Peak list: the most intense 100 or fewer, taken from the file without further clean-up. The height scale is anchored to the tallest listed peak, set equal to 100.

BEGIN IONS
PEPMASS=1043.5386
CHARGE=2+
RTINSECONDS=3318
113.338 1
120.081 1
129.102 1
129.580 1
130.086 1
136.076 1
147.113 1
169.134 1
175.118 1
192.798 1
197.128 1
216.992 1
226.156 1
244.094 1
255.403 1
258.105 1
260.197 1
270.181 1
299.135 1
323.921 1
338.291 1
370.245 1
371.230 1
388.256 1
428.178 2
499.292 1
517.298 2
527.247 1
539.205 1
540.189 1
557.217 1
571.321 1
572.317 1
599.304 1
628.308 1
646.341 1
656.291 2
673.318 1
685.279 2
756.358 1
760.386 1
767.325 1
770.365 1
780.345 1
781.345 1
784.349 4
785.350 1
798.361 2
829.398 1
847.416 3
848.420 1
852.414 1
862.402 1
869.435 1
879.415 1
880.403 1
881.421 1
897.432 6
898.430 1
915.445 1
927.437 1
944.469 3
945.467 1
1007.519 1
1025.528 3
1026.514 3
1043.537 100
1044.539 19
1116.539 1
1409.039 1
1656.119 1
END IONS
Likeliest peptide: (ac)-FVGDQVLEIVPSNEEQIK
Estimated probability: 0.90
Mods: acetylation on the N-terminus | Chemical formula: C93H148N22O32 | Monoisotopic mass: 2085.0630 Da | Precursor mass error: -0.2 ppm | Intensity explained: 73% | From protein: Carboxypeptidase A2 (CPA2, P48052) | Observed mass: 2085.063 Da
Peak labels: 120.08 is Imm-F, 129.10 is y1-H2O, 130.09 is y1-NH3, 147.11 is y1, 260.20 is y2, 299.14 is int(PSN), 370.25 is y3-H2O, 371.23 is y3-NH3, 388.26 is y3, 428.18 is int(PSNE), 499.29 is y4-H2O, 517.30 is y4, 557.22 is int(PSNEE), 646.34 is y5, 685.28 is int(PSNEEQ), 760.39 is y6, 829.40 is y7-H2O, 847.42 is y7, 848.42 is y7 iso1, 927.44 is y8-NH3, 944.47 is y8, 945.47 is y8 iso1, 1025.53 is b9-H2O, 1026.51 is b9-NH3, 1043.54 is precursor^2

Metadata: Species of origin: Homo sapiens. These are HCD spectra.